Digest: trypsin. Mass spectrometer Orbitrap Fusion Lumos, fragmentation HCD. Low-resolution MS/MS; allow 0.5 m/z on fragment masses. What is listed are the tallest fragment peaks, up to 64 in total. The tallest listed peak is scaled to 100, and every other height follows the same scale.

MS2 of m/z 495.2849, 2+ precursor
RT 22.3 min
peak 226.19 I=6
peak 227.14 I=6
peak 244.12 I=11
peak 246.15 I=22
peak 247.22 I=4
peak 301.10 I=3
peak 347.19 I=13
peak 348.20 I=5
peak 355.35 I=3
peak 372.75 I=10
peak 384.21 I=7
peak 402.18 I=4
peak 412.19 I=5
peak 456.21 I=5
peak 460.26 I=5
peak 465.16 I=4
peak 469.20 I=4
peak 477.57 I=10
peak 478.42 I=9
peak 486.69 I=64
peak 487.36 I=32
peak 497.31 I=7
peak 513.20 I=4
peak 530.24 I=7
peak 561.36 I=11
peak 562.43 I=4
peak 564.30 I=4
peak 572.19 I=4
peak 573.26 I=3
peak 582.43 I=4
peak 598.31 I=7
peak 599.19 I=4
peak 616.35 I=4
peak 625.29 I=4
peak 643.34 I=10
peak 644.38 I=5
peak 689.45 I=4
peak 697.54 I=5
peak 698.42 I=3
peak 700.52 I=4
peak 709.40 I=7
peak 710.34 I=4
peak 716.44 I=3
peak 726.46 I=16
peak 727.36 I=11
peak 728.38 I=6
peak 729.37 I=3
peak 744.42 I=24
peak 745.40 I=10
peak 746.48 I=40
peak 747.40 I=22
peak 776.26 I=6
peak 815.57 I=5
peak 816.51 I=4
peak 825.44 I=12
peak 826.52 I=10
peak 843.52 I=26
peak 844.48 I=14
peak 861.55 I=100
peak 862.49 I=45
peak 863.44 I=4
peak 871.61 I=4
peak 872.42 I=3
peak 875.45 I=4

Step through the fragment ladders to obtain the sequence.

Precursor (2+) at m/z 495.2849: neutral mass 988.555 Da.

y series, read from the C-terminus, starting from water plus a proton (19.018):
y2 246.15: +227.13 = a mass that would fit A + R, or K/Q + V, or L/I + N
y3 347.19: +101.04 = T
y4 460.26: +113.07 = L/I
y5 561.36: +101.10 = T
y6 689.45: +128.09 = K/Q
y7 746.48: +57.03 = G
y8 861.55: +115.07 = D
Beyond the last y ion, up to the whole peptide (MH+): 128.01 = K/Q

b series, N-terminal end first, starting from the mass of a proton (1.007):
b2 244.12: +243.11 = a mass that would fit D + K/Q, or E + N, or G + W, or R + S
b3 301.10: +56.98 = G
b5 530.24: +229.14 = a mass that would fit D + N, or K/Q + T
b6 643.34: +113.10 = L/I
b7 744.42: +101.08 = T
b8 843.52: +99.10 = V
Step from the final b ion to the whole peptide (MH+ - H2O): 128.03 = K/Q

The match is the peptide KDGQTLTVK. Its calculated mass is 988.555 Da. Caveat: nothing in these steps tells L from I or K from Q.

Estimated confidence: 0.99
Explained peaks: 861.55 y8; 486.69 parent-H2O^2; 862.49 y8 isotope; 746.48 y7; 843.52 b8; 744.42 b7; 747.40 y7 isotope; 246.15 y2; 726.46 b7-H2O; 347.19 y3; 825.44 b8-H2O; 561.36 y5; 244.12 b2; 745.40 b7 isotope; 643.34 b6; 372.75 b7^2; 530.24 b5; 226.19 b2-H2O; 644.38 b6 isotope; 460.26 y4; 412.19 b4-NH3; 625.29 b6-H2O; 562.43 y5 isotope; 513.20 b5-NH3; 689.45 y6; 716.44 a7; 301.10 b3